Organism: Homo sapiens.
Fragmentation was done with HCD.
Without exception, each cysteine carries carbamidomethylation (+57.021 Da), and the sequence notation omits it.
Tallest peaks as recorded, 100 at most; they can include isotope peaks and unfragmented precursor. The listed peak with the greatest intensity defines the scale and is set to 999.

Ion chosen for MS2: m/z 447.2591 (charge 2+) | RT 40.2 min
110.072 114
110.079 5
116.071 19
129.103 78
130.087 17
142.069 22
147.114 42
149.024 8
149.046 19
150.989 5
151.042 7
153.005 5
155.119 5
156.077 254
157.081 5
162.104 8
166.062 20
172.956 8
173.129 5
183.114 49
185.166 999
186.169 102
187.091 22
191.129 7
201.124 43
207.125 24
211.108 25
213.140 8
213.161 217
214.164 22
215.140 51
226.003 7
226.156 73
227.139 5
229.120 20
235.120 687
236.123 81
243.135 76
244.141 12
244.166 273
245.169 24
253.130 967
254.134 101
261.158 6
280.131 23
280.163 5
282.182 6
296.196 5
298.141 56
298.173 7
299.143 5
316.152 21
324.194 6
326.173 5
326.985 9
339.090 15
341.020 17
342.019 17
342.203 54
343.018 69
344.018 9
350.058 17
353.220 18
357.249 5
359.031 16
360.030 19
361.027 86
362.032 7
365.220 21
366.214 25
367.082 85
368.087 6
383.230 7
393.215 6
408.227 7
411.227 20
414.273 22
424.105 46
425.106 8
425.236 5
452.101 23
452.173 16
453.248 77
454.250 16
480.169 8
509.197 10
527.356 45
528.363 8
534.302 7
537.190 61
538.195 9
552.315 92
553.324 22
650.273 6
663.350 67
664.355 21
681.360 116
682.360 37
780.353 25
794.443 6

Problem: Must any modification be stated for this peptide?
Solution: No, there is none to report.

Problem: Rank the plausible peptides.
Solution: VIEVSLPH, probability 0.99

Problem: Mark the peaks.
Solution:
- 156.077: y1
- 253.130: y2
- 366.214: y3
- 453.248: y4
- 552.315: y5
- 681.360: y6
- 794.443: y7
- 213.161: b2
- 342.203: b3
- 235.120: y2-H2O
- 534.302: y5-H2O
- 663.350: y6-H2O
- 324.194: b3-H2O
- 185.166: a2
- 173.129: SL-CO internal
- 183.114: SL-H2O internal
- 201.124: SL internal
- 211.108: EV-H2O internal
- 215.140: IE-CO internal
- 229.120: EV internal
- 243.135: IE internal
- 298.141: EVS-H2O internal
- 316.152: EVS internal
- 110.072: Imm-H
- 157.081: y1 iso1
- 186.169: a2 iso1
- 214.164: b2 iso1
- 236.123: y2-H2O iso1
- 254.134: y2 iso1
- 299.143: EVS-H2O internal iso1
- 454.250: y4 iso1
- 553.324: y5 iso1
- 664.355: y6-H2O iso1
- 682.360: y6 iso1

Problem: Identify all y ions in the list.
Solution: y1, y2, y3, y4, y5, y6 and y7.

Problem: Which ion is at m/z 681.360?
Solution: You are looking at y6 at m/z 681.360, which corresponds to the last 6 residues (EVSLPH), charge 1+.